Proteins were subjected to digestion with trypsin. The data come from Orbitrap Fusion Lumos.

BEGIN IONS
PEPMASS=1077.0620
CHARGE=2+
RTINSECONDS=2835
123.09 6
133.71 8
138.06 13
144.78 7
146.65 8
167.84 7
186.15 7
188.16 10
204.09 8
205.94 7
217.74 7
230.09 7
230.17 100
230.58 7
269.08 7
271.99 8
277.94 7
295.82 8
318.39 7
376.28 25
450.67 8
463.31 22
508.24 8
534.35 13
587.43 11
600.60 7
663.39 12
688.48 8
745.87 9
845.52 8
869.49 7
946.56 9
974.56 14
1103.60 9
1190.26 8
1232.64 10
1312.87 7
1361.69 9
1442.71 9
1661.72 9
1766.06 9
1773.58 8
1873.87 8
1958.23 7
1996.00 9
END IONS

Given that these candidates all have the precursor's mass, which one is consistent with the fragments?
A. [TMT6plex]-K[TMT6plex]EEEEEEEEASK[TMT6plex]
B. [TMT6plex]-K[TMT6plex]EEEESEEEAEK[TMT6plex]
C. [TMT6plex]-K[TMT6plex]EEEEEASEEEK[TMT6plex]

The answer is A. b and y ion matches: 11 for A, 5 for B and 6 for C.

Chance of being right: 99%
Explained peaks: {"tag ion": 230.17, "y(1)": 376.28, "y(2)": 463.31, "y(3)": 534.35, "b(1)": 587.43, "y(4)": 663.39, "a(2)": 688.48, "b(8)^2+": 745.87, "b(3)": 845.52, "a(4)": 946.56, "b(4)": 974.56, "b(5)": 1103.60, "b(6)": 1232.64, "b(7)": 1361.69}